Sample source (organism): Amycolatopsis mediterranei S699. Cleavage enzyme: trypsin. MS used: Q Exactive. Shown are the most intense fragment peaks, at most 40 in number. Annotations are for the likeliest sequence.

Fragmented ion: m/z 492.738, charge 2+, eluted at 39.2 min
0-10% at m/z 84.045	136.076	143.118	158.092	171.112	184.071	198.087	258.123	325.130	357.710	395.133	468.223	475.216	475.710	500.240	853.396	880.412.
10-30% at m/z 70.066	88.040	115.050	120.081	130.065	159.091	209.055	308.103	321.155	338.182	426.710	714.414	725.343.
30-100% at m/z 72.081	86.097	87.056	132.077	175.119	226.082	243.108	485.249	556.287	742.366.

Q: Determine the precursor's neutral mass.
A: A neutral mass of 983.461 Da follows from (m/z − 1.00728) × 2.

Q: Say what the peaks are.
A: 742.37 (y5), 556.29 (y4), 485.25 (y3), 226.08 (b2-NH3), 87.06 (a1), 175.12 (y1), 243.11 (b2), 159.09 (imm(W)), 120.08 (imm(F)), 338.18 (y2), 725.34 (y5-NH3), 321.16 (y2-NH3), 84.05 (imm(Q-NH3)), 136.08 (imm(Y)), 853.40 (y6-NH3), 468.22 (y3-NH3), 258.12 (WA internal), 158.09 (y1-NH3)

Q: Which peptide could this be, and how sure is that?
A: NQWAFYR
Confidence in the match: 0.99

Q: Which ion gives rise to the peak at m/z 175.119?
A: The peak at m/z 175.119 belongs to y1, i.e. the last residue (R), charge 1+.

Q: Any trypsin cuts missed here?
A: No.

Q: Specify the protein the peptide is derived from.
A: Hydrolase (RAM_34090, A0A9R0P329), residues 241 to 247.

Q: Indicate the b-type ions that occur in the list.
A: b2.